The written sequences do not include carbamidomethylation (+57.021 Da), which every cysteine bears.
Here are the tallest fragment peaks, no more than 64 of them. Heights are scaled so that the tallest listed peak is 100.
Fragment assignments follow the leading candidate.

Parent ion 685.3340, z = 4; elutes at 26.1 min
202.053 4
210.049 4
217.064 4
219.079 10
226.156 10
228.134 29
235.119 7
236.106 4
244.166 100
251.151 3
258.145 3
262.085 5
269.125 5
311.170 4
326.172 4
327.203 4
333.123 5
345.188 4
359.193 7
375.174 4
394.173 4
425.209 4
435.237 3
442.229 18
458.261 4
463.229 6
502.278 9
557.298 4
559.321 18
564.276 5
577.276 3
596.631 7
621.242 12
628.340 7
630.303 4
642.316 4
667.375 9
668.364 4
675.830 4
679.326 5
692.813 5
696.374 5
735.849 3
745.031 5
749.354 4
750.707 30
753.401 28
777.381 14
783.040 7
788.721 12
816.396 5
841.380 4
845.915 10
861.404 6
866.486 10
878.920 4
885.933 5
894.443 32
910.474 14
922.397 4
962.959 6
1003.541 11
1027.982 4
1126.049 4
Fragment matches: {"y5": 559.321, "y6 +H": 696.374, "y7 +G": 753.401, "y8 +I": 866.486, "y9 +H": 1003.541, "y9^2": 502.278, "y15^2": 777.381, "y16^2 +H": 845.915, "y16^3": 564.276, "y17^2 +P": 894.443, "y17^3": 596.631, "y18^2 +H": 962.959, "y18^3": 642.316, "y21^3 +PVE": 750.707, "y22^3 +N": 788.721, "y24^3 +AM(ox)": 861.404, "b3 +GVA": 228.134, "b4 +M(ox)": 375.174, "y10-H2O^2": 557.298, "y17-NH3^2": 885.933, "b4-CH4SO": 311.170, "AM(ox) internal": 219.079, "HP internal": 235.119, "HI internal": 251.151, "M(ox)N internal": 262.085, "PVE internal": 326.172, "AM(ox)N internal": 333.123, "PVEH internal": 463.229}
First choice: GVAM(ox)NPVEHPHGGGNHQHIGHPSTVR, very strong, 99%
Modifications: oxidation on M4 | Intensity explained: 50% | Bonds covered: 13 of 25 | Protein: Large ribosomal subunit protein uL2 (rpl-8, Q9XVF7) | Species: Caenorhabditis elegans | Precursor neutral mass: 2737.307 Da

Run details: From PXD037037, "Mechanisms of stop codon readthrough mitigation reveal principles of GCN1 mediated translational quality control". Organisms in this study: Caenorhabditis elegans and Homo sapiens. Cleaved with trypsin. Spectra from Q Exactive HF, fragmentation method HCD.